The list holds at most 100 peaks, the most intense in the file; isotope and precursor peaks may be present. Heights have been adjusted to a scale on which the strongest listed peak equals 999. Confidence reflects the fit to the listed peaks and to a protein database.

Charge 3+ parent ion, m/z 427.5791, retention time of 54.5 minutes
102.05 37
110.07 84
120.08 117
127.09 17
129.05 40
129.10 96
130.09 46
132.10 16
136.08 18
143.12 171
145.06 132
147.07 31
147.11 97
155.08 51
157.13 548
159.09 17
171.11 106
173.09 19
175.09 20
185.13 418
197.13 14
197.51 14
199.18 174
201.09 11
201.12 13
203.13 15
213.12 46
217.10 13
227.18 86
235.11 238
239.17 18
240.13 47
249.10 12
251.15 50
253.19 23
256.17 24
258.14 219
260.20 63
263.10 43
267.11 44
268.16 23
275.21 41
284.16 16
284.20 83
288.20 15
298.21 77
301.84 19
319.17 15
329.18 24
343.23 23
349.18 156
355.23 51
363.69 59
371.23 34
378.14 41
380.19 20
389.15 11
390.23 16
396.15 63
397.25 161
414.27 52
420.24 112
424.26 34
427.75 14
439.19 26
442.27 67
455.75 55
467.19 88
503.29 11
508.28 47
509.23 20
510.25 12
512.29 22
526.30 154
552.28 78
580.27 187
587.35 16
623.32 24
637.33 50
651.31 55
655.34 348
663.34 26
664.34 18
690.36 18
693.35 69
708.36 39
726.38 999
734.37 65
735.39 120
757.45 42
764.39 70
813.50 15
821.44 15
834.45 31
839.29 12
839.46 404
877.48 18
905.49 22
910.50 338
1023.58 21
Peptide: SGLLALAEEHLK [firm]
Modified residues: none
Elemental formula: C57H97N15O18
Calculated monoisotopic mass: 1279.7136 Da
Precursor mass error: +1.5 ppm
Backbone bonds with an ion: 10 of 11
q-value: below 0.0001
Neutral mass: 1279.715 Da
Residues the ladder does not order: S1-G2
Fragment assignments: 110.07 [immonium H] | 129.10 [y1-H2O] | 130.09 [y1-NH3] | 143.12 [int(GL-CO)] | 145.06 [b2] | 147.11 [y1] | 157.13 [int(LA-CO)] | 171.11 [int(GL)] | 173.09 [int(AE-CO)] | 185.13 [int(LA)] | 199.18 [int(LL-CO)] | 201.09 [int(AE)] | 227.18 [int(LL)] | 240.13 [b3-H2O] | 249.10 [int(EH-H2O)] | 251.15 [int(HL)] | 256.17 [int(ALA)] | 258.14 [b3] | 260.20 [y2] | 267.11 [int(EH)] | 284.20 [int(GLL)] | 298.21 [int(LLA)] | 319.17 [y5-H2O++] | 343.23 [a4] | 355.23 [int(GLLA)] | 363.69 [y6++] | 371.23 [b4] | 378.14 [int(EEH-H2O)] | 396.15 [int(EEH)] | 397.25 [y3] | 414.27 [a5] | 420.24 [y7++] | 424.26 [b5-H2O] | 442.27 [b5] | 455.75 [y8++] | 467.19 [int(AEEH)] | 503.29 [y9-H2O++] | 508.28 [y4-H2O] | 509.23 [int(EEHL)] | 512.29 [y9++] | 526.30 [y4] | 637.33 [y5-H2O] | 655.34 [y5] | 708.36 [y6-H2O] | 726.38 [y6] | 839.46 [y7] | 910.50 [y8] | 1023.58 [y9]

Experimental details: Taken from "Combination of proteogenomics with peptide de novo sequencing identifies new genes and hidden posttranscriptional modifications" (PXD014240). Species: Sordaria macrospora. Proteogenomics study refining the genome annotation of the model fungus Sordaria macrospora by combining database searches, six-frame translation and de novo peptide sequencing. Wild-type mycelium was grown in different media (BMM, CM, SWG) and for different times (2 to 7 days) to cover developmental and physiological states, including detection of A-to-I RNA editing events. Conditions of this sample: strain: R19027 (wild type); genotype: wild type; genome: PRJNA391581; material: mycelium; time: 7 days; medium: BMM liquid medium; method: trypsin digestion, pH 8. Enzyme used for proteolysis: trypsin.